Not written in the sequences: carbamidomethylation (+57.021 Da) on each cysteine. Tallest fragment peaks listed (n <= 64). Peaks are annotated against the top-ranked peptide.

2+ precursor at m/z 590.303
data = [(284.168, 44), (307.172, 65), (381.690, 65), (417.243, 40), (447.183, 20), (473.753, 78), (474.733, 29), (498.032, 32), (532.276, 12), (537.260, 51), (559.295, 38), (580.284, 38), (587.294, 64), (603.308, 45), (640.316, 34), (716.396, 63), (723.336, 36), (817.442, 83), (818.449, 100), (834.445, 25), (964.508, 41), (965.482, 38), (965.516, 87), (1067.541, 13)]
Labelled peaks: 417.243 y3, 447.183 b4-NH3, 473.753 y8-H2O++, 532.276 y4, 559.295 b5-H2O, 603.308 y5, 716.396 y6, 817.442 y7, 964.508 y8
Match: SQFTLADLER
Assignment confidence: 0.99
PTMs: none | Calculated mass: 1178.5932 Da | Explained intensity: 37% | Source protein: Phosphoribosyl-ATP pyrophosphatase (hisE, Q57AH2) | Protein positions: 2-11 | Stretches of unproven order: S1-Q2, L8-R10

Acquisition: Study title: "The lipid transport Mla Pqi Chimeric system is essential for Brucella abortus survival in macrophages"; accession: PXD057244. The material is from Brucella abortus. Sample conditions: material: cell lysate; extract: Strep-tag affinity pull-down of MpcA (MagStrep XT beads). Digestion of the proteins employed trypsin. Recorded on timsTOF Pro.